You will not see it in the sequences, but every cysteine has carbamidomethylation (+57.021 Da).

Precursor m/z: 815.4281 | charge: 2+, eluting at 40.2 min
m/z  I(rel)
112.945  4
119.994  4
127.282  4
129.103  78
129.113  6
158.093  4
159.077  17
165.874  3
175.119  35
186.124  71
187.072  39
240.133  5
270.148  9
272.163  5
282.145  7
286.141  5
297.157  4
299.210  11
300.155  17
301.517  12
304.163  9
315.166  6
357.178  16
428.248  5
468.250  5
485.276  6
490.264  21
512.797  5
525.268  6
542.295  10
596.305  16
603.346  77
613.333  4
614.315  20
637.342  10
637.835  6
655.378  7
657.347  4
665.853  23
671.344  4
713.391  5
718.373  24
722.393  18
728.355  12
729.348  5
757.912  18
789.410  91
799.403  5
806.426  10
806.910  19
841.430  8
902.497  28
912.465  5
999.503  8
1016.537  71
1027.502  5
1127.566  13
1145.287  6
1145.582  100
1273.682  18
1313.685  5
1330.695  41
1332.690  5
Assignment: DALGKENIADLSVER
Reliability: 99%
PTMs: none
Calculated monoisotopic mass: 1628.8370 Da
Mass error: +2.9 ppm
Explained intensity: 82%
Neutral mass: 1628.842 Da
Residues whose order the peaks leave open: S12-V13
Assigned peaks: 1145.582 = y10; 789.410 = y7; 603.346 = y5; 1016.537 = y9; 186.124 = internal GK; 1330.695 = y12; 187.072 = b2; 175.119 = y1; 902.497 = y8; 718.373 = y6; 665.853 = y12²⁺; 490.264 = y4; 614.315 = b6; 806.910 = p-NH3²⁺; 757.912 = y14²⁺; 1273.682 = y11; 722.393 = y13²⁺; 159.077 = a2; 300.155 = b3; 357.178 = b4; 596.305 = b6-H2O; 1127.566 = y10-H2O; 728.355 = b7; 299.210 = internal LGK; 806.426 = p-H2O²⁺; 637.342 = y11²⁺; 304.163 = y2; 999.503 = y9-NH3; 282.145 = b3-H2O; 485.276 = b5; 315.166 = internal GKE; 129.113 = Imm-R; 1313.685 = y12-NH3; 428.248 = internal LGKE; 468.250 = b5-NH3; 1027.502 = b10; 713.391 = y13-H2O²⁺; 272.163 = a3; 158.093 = y1-NH3; 657.347 = y12-NH3²⁺; 297.157 = internal GKE-H2O

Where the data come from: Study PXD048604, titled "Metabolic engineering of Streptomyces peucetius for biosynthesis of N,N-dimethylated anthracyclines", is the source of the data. The biological material was derived from Streptomyces peucetius subsp. caesius. Enzymatic digestion was performed using trypsin. Acquisition: HCD on Q Exactive HF.